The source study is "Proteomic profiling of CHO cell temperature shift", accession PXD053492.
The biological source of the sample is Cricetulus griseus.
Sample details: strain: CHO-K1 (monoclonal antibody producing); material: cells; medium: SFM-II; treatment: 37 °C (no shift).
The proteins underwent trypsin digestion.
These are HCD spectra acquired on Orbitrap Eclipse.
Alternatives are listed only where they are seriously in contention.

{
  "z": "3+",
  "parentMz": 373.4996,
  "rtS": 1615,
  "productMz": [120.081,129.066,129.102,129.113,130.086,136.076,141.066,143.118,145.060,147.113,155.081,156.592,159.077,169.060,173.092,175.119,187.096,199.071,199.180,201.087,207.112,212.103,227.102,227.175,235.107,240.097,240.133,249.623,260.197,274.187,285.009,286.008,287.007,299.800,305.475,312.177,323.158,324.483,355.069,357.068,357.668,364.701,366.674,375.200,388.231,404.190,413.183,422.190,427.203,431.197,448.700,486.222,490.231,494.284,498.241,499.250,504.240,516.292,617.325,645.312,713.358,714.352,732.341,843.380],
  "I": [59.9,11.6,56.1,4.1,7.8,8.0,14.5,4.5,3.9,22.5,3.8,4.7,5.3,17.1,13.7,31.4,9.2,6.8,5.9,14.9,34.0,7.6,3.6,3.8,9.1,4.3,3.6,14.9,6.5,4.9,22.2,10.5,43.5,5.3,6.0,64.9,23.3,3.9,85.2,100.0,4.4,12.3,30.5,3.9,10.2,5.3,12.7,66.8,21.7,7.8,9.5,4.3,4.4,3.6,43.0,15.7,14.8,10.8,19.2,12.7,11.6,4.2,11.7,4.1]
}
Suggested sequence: EGAESFADHR (confidence 99%)
Modified residues: none; Calculated monoisotopic mass: 1117.4789 Da; Error: -1.7 ppm; Bonds covered: 7 of 9; Protein: Talin 1 (Tln1, A0A8C2QN44); Taxon: Cricetulus griseus; Measured neutral mass: 1117.477 Da
Peak identities: 175.12 y1+, 312.18 y2+, 156.59 y2++, 427.20 y3+, 498.24 y4+, 249.62 y4++, 645.31 y5+, 323.16 y5++, 732.34 y6+, 366.67 y6++, 431.20 y7++, 357.67 y6-H2O++, 843.38 y7-H2O+, 422.19 y7-H2O++, 486.22 y9-H2O++, 169.06 b2-H2O+, 240.10 b3-H2O+, 159.08 a2+, 120.08 immonium F, 129.11 immonium R